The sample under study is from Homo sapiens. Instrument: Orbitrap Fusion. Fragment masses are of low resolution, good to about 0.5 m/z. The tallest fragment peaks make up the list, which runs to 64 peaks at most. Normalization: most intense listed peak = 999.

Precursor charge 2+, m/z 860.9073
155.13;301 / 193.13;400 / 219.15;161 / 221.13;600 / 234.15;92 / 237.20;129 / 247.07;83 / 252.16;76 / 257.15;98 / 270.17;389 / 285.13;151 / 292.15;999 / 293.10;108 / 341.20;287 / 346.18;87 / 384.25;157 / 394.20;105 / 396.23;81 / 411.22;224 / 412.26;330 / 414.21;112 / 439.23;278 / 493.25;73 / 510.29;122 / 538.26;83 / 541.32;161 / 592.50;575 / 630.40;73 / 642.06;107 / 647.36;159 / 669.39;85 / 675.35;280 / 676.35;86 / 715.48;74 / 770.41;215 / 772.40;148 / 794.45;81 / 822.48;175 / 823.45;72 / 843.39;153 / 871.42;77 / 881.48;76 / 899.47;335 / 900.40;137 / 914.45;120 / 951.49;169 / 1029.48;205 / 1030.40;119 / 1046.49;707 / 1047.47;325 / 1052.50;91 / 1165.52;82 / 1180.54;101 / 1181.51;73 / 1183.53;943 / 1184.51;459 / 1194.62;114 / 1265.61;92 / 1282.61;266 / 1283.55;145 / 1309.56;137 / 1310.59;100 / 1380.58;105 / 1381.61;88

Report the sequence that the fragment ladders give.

At charge 2+, a precursor m/z of 860.9073 gives a neutral mass of 1719.800 Da.

y series from the C-terminal end, starting value H2O + H+ (19.018):
y? 155.13: +136.11 = an unresolved gap
y? 270.17: +115.04 = D
y? 341.20: +71.03 = A
y? 412.26: +71.06 = A
y? 541.32: +129.06 = E
y? 669.39: +128.07 = K/Q
y? 770.41: +101.02 = T
y? 899.47: +129.06 = E
y? 1046.49: +147.02 = F
y? 1183.53: +137.04 = H
y? 1282.61: +99.08 = V
Final y -> MH+: 438.20 = an unresolved gap

b ladder, read from the N-terminal end, beginning with a proton (1.007):
b2 221.13: +220.12 = a gap that could be G + Y
b3 292.15: +71.02 = A
b4 439.23: +147.08 = F
b5 538.26: +99.03 = V
b6 675.35: +137.09 = H
b7 822.48: +147.13 = F
b8 951.49: +129.01 = E
b9 1052.50: +101.01 = T
b10 1180.54: +128.04 = K/Q
b11 1309.56: +129.02 = E
b12 1380.58: +71.02 = A
Spacing between the final b ion and MH+ minus water: 322.22 = an unresolved gap

That gives {220.12}AFVHFET(K/Q)EAAD{136.11}; these steps do not settle the rest.

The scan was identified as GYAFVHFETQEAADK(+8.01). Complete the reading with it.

The gap of 220.12 is GY, calculated 220.085.
The gap of 136.11 is K(+8.01), calculated 136.109.
The whole peptide comes to 1719.798 Da, against 1719.800 measured.

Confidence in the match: 99%
Peak labels: 155.13 [y1] | 193.13 [a2] | 221.13 [b2] | 252.16 [y2-H2O] | 270.17 [y2] | 292.15 [b3] | 341.20 [y3] | 394.20 [y4-H2O] | 411.22 [a4] | 412.26 [y4] | 439.23 [b4] | 510.29 [a5] | 538.26 [b5] | 541.32 [y5] | 592.50 [y10++] | 642.06 [y11++] | 647.36 [a6] | 669.39 [y6] | 675.35 [b6] | 676.35 [b6 isotope] | 715.48 [y12++] | 770.41 [y7] | 794.45 [a7] | 822.48 [b7] | 881.48 [y8-H2O] | 899.47 [y8] | 900.40 [y8 isotope] | 951.49 [b8] | 1029.48 [y9-NH3] | 1030.40 [y9-NH3 isotope] | 1046.49 [y9] | 1047.47 [y9 isotope] | 1052.50 [b9] | 1165.52 [y10-H2O] | 1180.54 [b10] | 1181.51 [b10 isotope] | 1183.53 [y10] | 1184.51 [y10 isotope] | 1265.61 [y11-NH3] | 1282.61 [y11] | 1283.55 [y11 isotope] | 1309.56 [b11] | 1310.59 [b11 isotope] | 1380.58 [b12] | 1381.61 [b12 isotope]